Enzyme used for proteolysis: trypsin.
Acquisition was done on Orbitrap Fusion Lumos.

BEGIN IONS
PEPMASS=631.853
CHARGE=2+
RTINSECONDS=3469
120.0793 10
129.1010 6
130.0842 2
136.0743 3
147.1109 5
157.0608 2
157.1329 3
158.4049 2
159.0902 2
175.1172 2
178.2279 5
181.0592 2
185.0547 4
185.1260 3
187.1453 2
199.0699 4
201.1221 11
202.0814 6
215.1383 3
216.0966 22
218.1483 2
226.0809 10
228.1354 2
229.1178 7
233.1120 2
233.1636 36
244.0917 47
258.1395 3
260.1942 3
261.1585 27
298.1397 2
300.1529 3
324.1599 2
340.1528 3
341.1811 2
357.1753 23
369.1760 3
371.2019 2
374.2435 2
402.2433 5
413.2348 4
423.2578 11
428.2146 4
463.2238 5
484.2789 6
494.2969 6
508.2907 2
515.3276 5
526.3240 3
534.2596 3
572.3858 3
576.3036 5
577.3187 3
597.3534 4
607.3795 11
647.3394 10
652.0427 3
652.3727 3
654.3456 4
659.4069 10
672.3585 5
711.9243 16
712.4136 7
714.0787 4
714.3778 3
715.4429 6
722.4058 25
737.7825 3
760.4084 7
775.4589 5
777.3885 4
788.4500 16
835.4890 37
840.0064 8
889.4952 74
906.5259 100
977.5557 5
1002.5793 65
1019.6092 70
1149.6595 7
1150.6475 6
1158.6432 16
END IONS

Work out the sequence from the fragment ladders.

With a charge of 2+, the precursor at m/z 631.853 amounts to 1261.691 Da as a neutral molecule.

In the y series, reading runs from the C-terminus and begins at water plus a proton (19.018):
y1 147.1109: +128.0931 = K
y2 260.1942: +113.0833 = L/I
y3 423.2578: +163.0636 = Y
y4 494.2969: +71.0391 = A
y5 607.3795: +113.0826 = L/I
y6 722.4058: +115.0263 = D
y7 835.4890: +113.0832 = L/I
y8 906.5259: +71.0369 = A
y9 1019.6092: +113.0833 = L/I
Last y ion to MH+: 243.09 = possibly D + Q, or E + N, or G + W (order not shown)

With a proton (1.007) as the starting point, the b ladder from the N-terminus reads:
b2 244.0917: +243.0844 = possibly D + Q, or E + N, or G + W (order not shown)
b3 357.1753: +113.0836 = L/I
b4 428.2146: +71.0393 = A

Result: [243.0844]LALDLAYLK, incomplete where a mass is shown. Any L could be I.

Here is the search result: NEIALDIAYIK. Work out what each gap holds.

243.0844 = NE (calculated 243.086)
Total: 1261.692 Da calculated, 1261.691 Da from the precursor.

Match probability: 99%
Annotation: 129.10: y1-H2O; 130.08: y1-NH3; 136.07: Imm-Y; 147.11: y1; 157.13: internal IA-CO; 185.13: internal IA; 201.12: internal LD-CO; 216.10: a2; 226.08: b2-H2O; 229.12: internal LD; 244.09: b2; 260.19: y2; 300.15: internal ALD; 340.15: b3-NH3; 357.18: b3; 413.23: internal IALD; 423.26: y3; 428.21: b4; 494.30: y4; 607.38: y5; 722.41: y6; 835.49: y7; 889.50: y8-NH3; 906.53: y8; 1002.58: y9-NH3; 1019.61: y9